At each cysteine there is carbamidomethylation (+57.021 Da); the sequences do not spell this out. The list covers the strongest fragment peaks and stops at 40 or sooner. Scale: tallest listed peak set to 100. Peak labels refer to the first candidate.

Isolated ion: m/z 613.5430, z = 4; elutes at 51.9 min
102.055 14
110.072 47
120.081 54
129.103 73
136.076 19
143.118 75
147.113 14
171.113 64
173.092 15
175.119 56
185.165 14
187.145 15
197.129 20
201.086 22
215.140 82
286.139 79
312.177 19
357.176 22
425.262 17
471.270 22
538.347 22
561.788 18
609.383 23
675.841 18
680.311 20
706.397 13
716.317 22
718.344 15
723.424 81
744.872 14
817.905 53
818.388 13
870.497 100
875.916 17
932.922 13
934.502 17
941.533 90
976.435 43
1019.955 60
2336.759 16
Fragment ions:
| m/z | ion |
|---|---|
| 102.06 | imm. E |
| 110.07 | imm. H |
| 120.08 | imm. F |
| 136.08 | imm. Y |
| 143.12 | a2 |
| 171.11 | b2 |
| 175.12 | y1 |
| 561.79 | y8^2+ |
| 675.84 | y10^2+ |
| 680.31 | y16^3+ |
| 716.32 | y5 |
| 817.91 | y12^2+ |
| 932.92 | y14^2+ |
| 1019.96 | y16^2+ |
Peptide: VAELSSDDFHLDRHLYFACR
Estimated confidence: 0.90
Error: -0.3 ppm
Intensity explained: 38%
Cleavages seen: 8 of 19
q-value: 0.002
Protein's organism: Homo sapiens
Precursor neutral mass: 2450.143 Da

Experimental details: Sample: Homo sapiens. Sample conditions: run type: fraction series; material: kidney cortex biopsy, pooled; fraction: gel slice 06. The enzyme used for digestion was trypsin. Instrument = Q Exactive HF.